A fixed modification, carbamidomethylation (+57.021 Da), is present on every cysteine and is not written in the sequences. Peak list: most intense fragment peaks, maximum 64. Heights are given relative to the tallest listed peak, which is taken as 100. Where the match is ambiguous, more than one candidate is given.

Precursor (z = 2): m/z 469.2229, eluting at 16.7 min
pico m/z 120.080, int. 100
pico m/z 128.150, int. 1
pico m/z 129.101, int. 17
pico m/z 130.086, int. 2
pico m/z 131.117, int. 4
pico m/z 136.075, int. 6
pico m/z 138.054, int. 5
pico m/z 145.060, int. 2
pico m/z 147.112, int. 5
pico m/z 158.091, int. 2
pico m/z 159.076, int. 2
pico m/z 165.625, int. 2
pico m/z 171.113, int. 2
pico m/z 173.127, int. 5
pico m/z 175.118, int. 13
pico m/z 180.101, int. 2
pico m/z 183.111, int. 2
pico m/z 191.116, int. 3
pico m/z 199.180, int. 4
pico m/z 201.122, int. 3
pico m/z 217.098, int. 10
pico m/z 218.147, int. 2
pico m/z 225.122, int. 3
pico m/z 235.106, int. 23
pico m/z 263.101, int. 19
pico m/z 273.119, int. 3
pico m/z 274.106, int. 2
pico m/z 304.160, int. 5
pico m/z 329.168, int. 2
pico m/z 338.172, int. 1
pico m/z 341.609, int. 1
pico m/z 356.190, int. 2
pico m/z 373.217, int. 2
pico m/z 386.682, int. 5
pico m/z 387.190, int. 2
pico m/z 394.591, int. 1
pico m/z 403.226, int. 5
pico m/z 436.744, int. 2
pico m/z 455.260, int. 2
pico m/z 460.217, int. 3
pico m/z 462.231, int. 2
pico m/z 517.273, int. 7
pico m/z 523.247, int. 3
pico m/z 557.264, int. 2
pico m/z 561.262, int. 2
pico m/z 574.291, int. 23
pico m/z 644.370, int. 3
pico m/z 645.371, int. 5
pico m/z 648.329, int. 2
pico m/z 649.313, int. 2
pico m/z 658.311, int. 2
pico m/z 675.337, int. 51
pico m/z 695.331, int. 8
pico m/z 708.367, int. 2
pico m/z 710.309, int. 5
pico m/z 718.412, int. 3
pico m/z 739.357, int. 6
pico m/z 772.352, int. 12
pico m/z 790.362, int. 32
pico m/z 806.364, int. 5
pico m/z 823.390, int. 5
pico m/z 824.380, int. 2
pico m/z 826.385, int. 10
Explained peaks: 175.118 is y1 +R; 304.160 is y2 +E; 403.226 is y3 +V; 517.273 is y4 +N; 574.291 is y5 +G; 675.337 is y6 +T; 338.172 is y6^2+; 790.362 is y7 +D; 263.101 is b2 +FD; 158.091 is y1-NH3; 557.264 is y5-NH3; 658.311 is y6-NH3; 329.168 is y6-H2O^2+; 772.352 is y7-H2O; 386.682 is y7-H2O^2+; 235.106 is a2; 460.217 is p-H2O^2+; 159.076 is int. TG; 273.119 is int. TGN; 120.080 is F immonium
Sequence: FDTGNVER
Confidence: 99%
Competing matches: none
PTMs: none | Calculated monoisotopic mass: 936.4301 Da | Precursor error: +1.2 ppm | Intensity explained: 66% | Cleavages seen: 7 of 7 | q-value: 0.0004 | Protein: BUB1 N-terminal domain-containing protein (san-1, O02053) | Protein positions: 256-263 | Protein's organism: Caenorhabditis elegans | Measured neutral mass: 936.431 Da

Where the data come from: organism=Caenorhabditis elegans. Recorded for this sample: material: embryos; treatment: heat stress (26 °C); extract: GFP-Trap immunoprecipitation. Proteins were cut into peptides with trypsin. Fragmentation by HCD; spectra measured on Orbitrap Exploris 480.